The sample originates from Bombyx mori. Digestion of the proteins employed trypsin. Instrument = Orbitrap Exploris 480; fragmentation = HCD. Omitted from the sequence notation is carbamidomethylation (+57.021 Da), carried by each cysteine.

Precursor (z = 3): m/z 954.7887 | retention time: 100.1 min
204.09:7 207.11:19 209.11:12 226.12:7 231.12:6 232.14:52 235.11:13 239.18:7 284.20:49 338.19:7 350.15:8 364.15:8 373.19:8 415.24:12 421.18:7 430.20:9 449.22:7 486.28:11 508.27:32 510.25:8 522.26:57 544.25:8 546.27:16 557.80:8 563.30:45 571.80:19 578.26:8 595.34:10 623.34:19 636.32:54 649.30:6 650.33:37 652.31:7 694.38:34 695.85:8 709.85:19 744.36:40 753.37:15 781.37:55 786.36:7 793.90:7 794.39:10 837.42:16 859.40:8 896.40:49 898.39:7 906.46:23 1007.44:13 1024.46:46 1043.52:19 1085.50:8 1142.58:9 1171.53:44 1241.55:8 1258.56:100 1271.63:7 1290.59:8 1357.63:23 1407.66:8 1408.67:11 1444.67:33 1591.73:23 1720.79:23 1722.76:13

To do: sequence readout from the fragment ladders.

The precursor appears at m/z 954.7887 with charge 3+; its neutral mass is 2861.344 Da.

Here is the y series, read from the C-terminus and starting from water plus a proton (19.018):
y2 338.19: +319.17 = a gap that could be R + Y
y4 563.30: +225.11 = a gap that could be P + Q
y5 650.33: +87.03 = S
y6 781.37: +131.04 = M
y7 896.40: +115.03 = D
y8 1024.46: +128.06 = Q
y9 1171.53: +147.07 = F
y10 1258.56: +87.03 = S
y11 1357.63: +99.07 = V
y12 1444.67: +87.04 = S
y13 1591.73: +147.06 = F
y14 1720.79: +129.06 = E
Spacing between the final y ion and MH+: 1141.56 = unidentified residues

b series read N-terminus first; origin at a proton (1.007):
b? 284.20: +283.19 = unidentified residues
b? 415.24: +131.04 = M
b? 486.28: +71.04 = A
b? 623.34: +137.06 = H
b? 694.38: +71.04 = A
b? 906.46: +212.08 = a gap that could be D + P
b? 1043.52: +137.06 = H
b? 1142.58: +99.06 = V
b? 1271.63: +129.05 = E

Reading, N- to C-terminus: <gap 283.19>MAHA<gap 212.08>HVEFSVSFQDMS<gap 225.11><gap 319.17> (unresolved stretches are given as masses).

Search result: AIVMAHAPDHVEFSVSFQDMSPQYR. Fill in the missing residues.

AIV accounts for the 283.19 gap (calc. 283.190).
PD accounts for the 212.08 gap (calc. 212.080).
PQ accounts for the 225.11 gap (calc. 225.111).
YR accounts for the 319.17 gap (calc. 319.164).
Its calculated mass is 2861.327 Da, and the precursor gives 2861.344.

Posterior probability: 99%
Marked peaks: 338.19 -> y2, 563.30 -> y4, 650.33 -> y5, 781.37 -> y6, 896.40 -> y7, 1024.46 -> y8, 1171.53 -> y9, 1258.56 -> y10, 1357.63 -> y11, 1444.67 -> y12, 1591.73 -> y13, 1720.79 -> y14, 284.20 -> b3, 415.24 -> b4, 486.28 -> b5, 623.34 -> b6, 694.38 -> b7, 906.46 -> b9, 1043.52 -> b10, 522.26 -> b10++, 1142.58 -> b11, 571.80 -> b11++, 1271.63 -> b12, 636.32 -> b12++, 709.85 -> b13++, 753.37 -> b14++, 449.22 -> y3-NH3, 546.27 -> y4-NH3, 1007.44 -> y8-NH3, 744.36 -> b14-H2O++, 793.90 -> b15-H2O++, 837.42 -> b16-H2O++, 595.34 -> a6, 207.11 -> int(FS-CO), 209.11 -> int(AH), 226.12 -> int(PQ), 231.12 -> int(VM), 235.11 -> int(FS), 350.15 -> int(PDH), 364.15 -> int(EFS)